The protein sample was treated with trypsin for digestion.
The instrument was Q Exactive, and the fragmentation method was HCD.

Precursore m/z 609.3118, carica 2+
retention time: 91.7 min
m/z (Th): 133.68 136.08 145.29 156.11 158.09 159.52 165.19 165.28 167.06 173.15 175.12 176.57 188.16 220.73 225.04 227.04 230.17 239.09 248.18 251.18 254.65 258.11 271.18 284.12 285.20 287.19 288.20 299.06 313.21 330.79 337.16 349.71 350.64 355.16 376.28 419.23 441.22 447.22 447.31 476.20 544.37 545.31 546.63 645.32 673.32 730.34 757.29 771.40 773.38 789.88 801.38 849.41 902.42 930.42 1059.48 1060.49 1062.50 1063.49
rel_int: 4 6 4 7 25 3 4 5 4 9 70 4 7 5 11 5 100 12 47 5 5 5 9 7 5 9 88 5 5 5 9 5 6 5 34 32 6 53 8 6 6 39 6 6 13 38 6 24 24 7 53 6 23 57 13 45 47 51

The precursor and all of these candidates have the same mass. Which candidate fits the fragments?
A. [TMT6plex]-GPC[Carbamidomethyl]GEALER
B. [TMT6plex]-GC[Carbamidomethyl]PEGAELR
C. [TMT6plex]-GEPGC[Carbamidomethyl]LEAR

B. Totals of matched b and y ions: 4 for A, 10 for B and 3 for C.

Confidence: very strong
Fragment assignments: 158.09 [y1-NH3], 175.12 [y1], 230.17 [cleaved tag], 258.11 [int. EGA], 271.18 [y2-NH3], 284.12 [int. PEG], 287.19 [b1], 288.20 [y2], 355.16 [int. PEGA], 419.23 [a2], 447.22 [b2], 545.31 [y5], 645.32 [a4], 673.32 [b4], 730.34 [b5], 771.40 [y7], 773.38 [a6], 801.38 [b6], 902.42 [a7], 930.42 [b7]